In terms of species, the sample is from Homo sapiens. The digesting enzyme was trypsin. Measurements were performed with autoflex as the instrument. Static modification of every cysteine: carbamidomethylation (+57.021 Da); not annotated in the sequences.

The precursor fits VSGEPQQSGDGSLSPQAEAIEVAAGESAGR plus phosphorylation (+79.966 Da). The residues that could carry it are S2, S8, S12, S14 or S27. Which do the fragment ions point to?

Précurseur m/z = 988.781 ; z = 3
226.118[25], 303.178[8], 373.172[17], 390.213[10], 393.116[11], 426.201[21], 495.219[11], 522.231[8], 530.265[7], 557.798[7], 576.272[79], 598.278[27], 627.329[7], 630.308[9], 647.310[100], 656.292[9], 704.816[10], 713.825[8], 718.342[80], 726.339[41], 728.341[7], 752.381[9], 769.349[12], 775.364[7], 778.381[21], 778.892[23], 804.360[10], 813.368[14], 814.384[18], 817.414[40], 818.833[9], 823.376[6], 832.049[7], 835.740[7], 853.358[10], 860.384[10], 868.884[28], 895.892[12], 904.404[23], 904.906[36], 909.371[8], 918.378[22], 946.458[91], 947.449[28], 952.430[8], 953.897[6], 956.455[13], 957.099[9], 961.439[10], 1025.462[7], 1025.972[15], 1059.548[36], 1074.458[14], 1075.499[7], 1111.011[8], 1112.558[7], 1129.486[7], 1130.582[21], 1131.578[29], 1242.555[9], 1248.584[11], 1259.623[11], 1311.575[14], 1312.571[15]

Site: S14. Peptide: VSGEPQQSGDGSLS[+79.9663]PQAEAIEVAAGESAGR. b12 at 1129.486 and b13 at 1242.555: consistent with S14, not with S12. A modification at S14 accounts for b8 at 813.368, b12 at 1129.486 and b13 at 1242.555, whereas one at S8 does not. Ion(s) b4 at 373.172, b6 at 598.278 and b7 at 726.339: match for S14, no match for S2.

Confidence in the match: high, 95%
Labelled peaks: 647.310 (y7), 946.458 (y10), 718.342 (y8), 576.272 (y6), 726.339 (b7), 817.414 (y9), 1059.548 (y11), 1131.578 (y12 iso1), 598.278 (b6), 226.118 (b3-H2O), 1130.582 (y12), 426.201 (int. PQAE), 778.381 (y16^2), 373.172 (b4), 1312.571 (b14-H3PO4 iso1), 1311.575 (b14-H3PO4), 813.368 (b8), 1259.623 (y13), 393.116 (int. S[+79.9663]PQ), 853.358 (b9-NH3), 390.213 (y4), 1242.555 (b13), 630.308 (y13^2), 303.178 (y3), 1111.011 (y23-H2O^2), 530.265 (y11^2), 1129.486 (b12), 1112.558 (y12-H2O)